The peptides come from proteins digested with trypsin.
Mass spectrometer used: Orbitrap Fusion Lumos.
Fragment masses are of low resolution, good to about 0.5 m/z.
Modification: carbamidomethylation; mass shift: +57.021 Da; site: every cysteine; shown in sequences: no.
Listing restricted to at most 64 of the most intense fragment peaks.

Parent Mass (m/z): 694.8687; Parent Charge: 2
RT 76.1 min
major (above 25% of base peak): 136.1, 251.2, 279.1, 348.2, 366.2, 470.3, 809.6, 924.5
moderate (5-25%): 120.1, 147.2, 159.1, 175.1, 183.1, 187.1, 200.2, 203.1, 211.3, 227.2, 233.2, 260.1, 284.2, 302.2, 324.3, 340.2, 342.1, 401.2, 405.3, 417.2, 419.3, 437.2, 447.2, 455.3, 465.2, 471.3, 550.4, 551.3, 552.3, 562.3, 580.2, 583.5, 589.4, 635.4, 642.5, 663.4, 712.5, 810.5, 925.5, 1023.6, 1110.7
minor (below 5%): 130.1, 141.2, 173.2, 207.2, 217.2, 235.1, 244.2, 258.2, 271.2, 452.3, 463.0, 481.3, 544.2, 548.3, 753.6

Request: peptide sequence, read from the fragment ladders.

A neutral mass of 1387.723 Da follows from the precursor at m/z 694.8687 with charge 2+.

Stepping through the y ions from the C-terminus, beginning from water plus a proton (19.018):
y1 147.2: +128.2 = K/Q
y2 260.1: +112.9 = L/I
y4 470.3: +210.2 = maybe L/I + P; order not shown
y5 583.5: +113.2 = L/I
y6 712.5: +129.0 = E
y7 809.6: +97.1 = P
y8 924.5: +114.9 = D
y9 1023.6: +99.1 = V
y10 1110.7: +87.1 = S
Beyond the last y ion, up to the whole peptide (MH+): 278.0 = maybe D + Y, or F + M, or M + M(+15.99); order not shown

Stepping through the b ions from the N-terminus, beginning from a proton (1.007):
b2 279.1: +278.1 = maybe D + Y, or F + M, or M + M(+15.99); order not shown
b3 366.2: +87.1 = S
b4 465.2: +99.0 = V
b5 580.2: +115.0 = D

The steps fix {278.1}SVDPEL{210.2}L(K/Q), where a mass stands for residues that they leave open. Each L may be isoleucine.

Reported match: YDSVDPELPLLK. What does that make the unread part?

Gap 278.1 -> YD (278.090)
Gap 210.2 -> PL (210.137)
Total: 1387.723 Da calculated, 1387.723 Da from the precursor.

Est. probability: 99%
Annotation: 130.1 is y1-NH3 | 147.2 is y1 | 251.2 is a2 | 260.1 is y2 | 279.1 is b2 | 348.2 is b3-H2O | 366.2 is b3 | 405.3 is y7²⁺ | 437.2 is a4 | 447.2 is b4-H2O | 452.3 is y4-H2O | 463.0 is y8²⁺ | 465.2 is b4 | 470.3 is y4 | 471.3 is y4+i | 552.3 is a5 | 562.3 is b5-H2O | 580.2 is b5 | 583.5 is y5 | 712.5 is y6 | 809.6 is y7 | 810.5 is y7+i | 924.5 is y8 | 925.5 is y8+i | 1023.6 is y9 | 1110.7 is y10